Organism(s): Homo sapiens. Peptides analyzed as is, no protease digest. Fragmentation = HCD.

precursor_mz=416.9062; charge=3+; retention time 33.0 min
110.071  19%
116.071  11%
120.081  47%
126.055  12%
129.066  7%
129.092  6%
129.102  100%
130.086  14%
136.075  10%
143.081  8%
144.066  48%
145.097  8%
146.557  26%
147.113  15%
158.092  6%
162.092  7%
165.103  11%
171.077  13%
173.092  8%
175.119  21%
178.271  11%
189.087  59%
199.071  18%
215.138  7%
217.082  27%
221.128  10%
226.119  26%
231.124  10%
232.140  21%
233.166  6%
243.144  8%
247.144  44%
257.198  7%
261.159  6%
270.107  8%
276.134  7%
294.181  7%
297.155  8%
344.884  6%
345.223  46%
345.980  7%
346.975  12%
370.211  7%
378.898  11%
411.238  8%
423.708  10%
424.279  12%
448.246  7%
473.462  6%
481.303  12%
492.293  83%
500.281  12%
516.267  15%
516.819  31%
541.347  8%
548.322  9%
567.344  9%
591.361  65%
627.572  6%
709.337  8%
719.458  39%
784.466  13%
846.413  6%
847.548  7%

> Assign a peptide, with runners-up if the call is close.
DTANKKVFLGR (almost certain)

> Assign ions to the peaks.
{"120.081": "immonium F", "145.097": "internal-TA-CO", "158.092": "y1-NH3", "173.092": "internal-TA", "175.119": "y1", "189.087": "a2", "199.071": "b2-H2O", "217.082": "b2", "232.140": "y2", "233.166": "internal-FL-CO", "243.144": "internal-NK", "247.144": "internal-VF", "257.198": "internal-KK", "261.159": "internal-FL", "270.107": "b3-H2O", "344.884": "y9+++", "345.223": "y3", "370.211": "b7-H2O++", "424.279": "y7++", "481.303": "y8++", "492.293": "y4", "500.281": "b9-H2O++", "516.819": "y9++", "567.344": "y10++", "591.361": "y5", "719.458": "y6", "847.548": "y7"}